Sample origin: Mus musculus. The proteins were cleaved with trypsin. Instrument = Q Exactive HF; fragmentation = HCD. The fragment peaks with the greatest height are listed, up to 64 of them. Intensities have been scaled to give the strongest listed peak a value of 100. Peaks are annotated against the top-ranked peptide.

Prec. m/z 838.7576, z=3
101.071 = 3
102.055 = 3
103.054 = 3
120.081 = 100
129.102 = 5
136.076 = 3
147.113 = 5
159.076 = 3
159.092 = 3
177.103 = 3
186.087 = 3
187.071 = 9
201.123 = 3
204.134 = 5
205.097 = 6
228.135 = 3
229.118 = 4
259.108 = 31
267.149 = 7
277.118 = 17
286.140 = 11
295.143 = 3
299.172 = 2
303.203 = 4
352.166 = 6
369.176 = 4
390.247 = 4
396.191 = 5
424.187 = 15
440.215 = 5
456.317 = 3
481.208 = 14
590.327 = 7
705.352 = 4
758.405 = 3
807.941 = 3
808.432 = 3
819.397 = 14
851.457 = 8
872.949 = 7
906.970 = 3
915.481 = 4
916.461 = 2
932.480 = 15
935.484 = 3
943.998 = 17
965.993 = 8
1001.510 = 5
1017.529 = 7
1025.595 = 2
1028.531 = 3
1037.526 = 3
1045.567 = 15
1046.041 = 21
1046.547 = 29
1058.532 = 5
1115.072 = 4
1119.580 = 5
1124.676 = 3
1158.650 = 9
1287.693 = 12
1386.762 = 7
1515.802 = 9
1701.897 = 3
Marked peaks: 147.113 y1; 390.247 y3; 590.327 y5; 705.352 y6; 819.397 y7; 932.480 y8; 1045.567 y9; 1158.650 y10; 1287.693 y11; 1386.762 y12; 1515.802 y13; 758.405 y13(2+); 807.941 y14(2+); 1701.897 y15; 851.457 y15(2+); 915.481 y16(2+); 943.998 y17(2+); 1017.529 y18(2+); 1046.041 y19(2+); 1119.580 y20(2+); 277.118 b2; 424.187 b3; 481.208 b4; 129.102 y1-H2O; 1028.531 y9-NH3; 906.970 y16-NH3(2+); 935.484 y17-NH3(2+); 1037.526 y19-NH3(2+); 259.108 b2-H2O; 102.055 a1; 396.191 a3; 159.076 int(DA-CO); 177.103 int(FG-CO); 186.087 int(GQ); 187.071 int(DA); 201.123 int(VE-CO); 205.097 int(FG); 228.135 int(LN); 229.118 int(VE); 267.149 int(FF-CO); 295.143 int(FF); 352.166 int(FFG); 101.071 imm(Q); 120.081 imm(F); 1046.547 y19(2+) 13C
Sequence: (+42.01)-SFFGFGQSVEVEILLNDAESRK (99%)
Monoisotopic mass: 2513.2438 Da
Error: +2.8 ppm
Bonds covered: 18 of 21
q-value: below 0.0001
Source protein: Vacuolar protein sorting-associated protein 26B (Vps26b, Q8C0E2)
Protein positions: 2-23
Taxon: Mus musculus
Order not fixed by the main ion series: S1-F2, A18-E19, S20-R21